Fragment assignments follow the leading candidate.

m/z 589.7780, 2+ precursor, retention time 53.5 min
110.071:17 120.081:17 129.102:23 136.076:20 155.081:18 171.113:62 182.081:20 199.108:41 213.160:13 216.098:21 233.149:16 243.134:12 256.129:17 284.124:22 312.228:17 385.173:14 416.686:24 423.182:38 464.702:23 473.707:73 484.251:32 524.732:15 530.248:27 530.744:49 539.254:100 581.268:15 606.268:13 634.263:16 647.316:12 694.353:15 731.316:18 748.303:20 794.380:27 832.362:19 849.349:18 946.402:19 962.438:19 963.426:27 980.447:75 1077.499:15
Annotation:
y(2)+ 233.149
y(4)+ 484.251
y(5)+ 647.316
y(6)+ 794.380
y(8)+ 980.447
y(9)+ 1077.499
y(9)++ 539.254
b(2)+ 199.108
b(3)+ 256.129
b(4)+ 385.173
b(7)+ 832.362
b(7)++ 416.686
b(8)+ 946.402
b(8)++ 473.707
y(8)-H2O+ 962.438
y(8)-NH3+ 963.426
y(9)-H2O++ 530.248
y(9)-NH3++ 530.744
b(8)-H2O++ 464.702
a(2)+ 171.113
precursor-NH3++ 581.268
internal PG 155.081
internal NT 216.098
internal PGE 284.124
internal PGEFYH 731.316
H immonium 110.071
F immonium 120.081
Y immonium 136.076
Call: TPGEFYHNTL (prob. 99%)
PTMs: none | Molecular formula: C54H75N13O17 | Calculated monoisotopic mass: 1177.5404 Da | Mass error: +0.9 ppm | Explained intensity: 79% | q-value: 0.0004 | Protein match: Tyrosine aminotransferase (TAT, P17735) | Position in protein: 334-343 | Species: Homo sapiens | Neutral mass: 1177.541 Da | Residues the ladder does not order: T9-L10

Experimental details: Sample from Homo sapiens. The sample: extract: HLA-I bound peptides (immunoprecipitation). Protease treatment was omitted before the peptides were measured. Note that the data were acquired on Orbitrap Fusion Lumos with HCD fragmentation.